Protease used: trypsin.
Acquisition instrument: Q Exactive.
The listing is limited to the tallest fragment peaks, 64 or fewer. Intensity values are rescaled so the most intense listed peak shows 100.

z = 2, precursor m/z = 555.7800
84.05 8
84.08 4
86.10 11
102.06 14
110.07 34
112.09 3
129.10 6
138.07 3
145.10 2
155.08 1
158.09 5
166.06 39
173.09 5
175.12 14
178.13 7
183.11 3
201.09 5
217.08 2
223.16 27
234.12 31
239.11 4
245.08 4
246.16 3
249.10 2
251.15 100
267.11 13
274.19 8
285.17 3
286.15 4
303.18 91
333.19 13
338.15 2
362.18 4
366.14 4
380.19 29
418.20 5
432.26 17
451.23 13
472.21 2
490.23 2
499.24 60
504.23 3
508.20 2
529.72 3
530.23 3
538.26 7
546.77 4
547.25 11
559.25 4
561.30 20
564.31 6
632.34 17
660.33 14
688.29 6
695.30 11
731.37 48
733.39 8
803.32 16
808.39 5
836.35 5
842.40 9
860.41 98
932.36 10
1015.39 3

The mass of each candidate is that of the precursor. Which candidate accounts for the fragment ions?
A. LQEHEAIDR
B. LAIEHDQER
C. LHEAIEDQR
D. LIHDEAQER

Selected: C, LHEAIEDQR. Per candidate, the matched b and y ions number 2 for A, 4 for B, 13 for C and 2 for D.

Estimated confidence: 99%
Fragment ions:
E-H2O immonium: 84.05
L/I immonium: 86.10
E immonium: 102.06
H immonium: 110.07
R-NH3 immonium: 112.09
y1-NH3+: 158.09
internal EA-CO: 173.09
y1+: 175.12
internal EA: 201.09
internal ED-CO: 217.08
a2+: 223.16
internal HE-CO: 239.11
internal ED: 245.08
internal HE-H2O: 249.10
b2+: 251.15
internal HE: 267.11
y2-H2O+: 285.17
y2-NH3+: 286.15
y2+: 303.18
internal HEA: 338.15
b3-H2O+: 362.18
b3+: 380.19
y3+: 418.20
b4+: 451.23
y8-H2O++: 490.23
y8++: 499.24
p-H2O++: 546.77
y4+: 547.25
b5+: 564.31
y5+: 660.33
y6+: 731.37
b7+: 808.39
y7-H2O+: 842.40
y7+: 860.41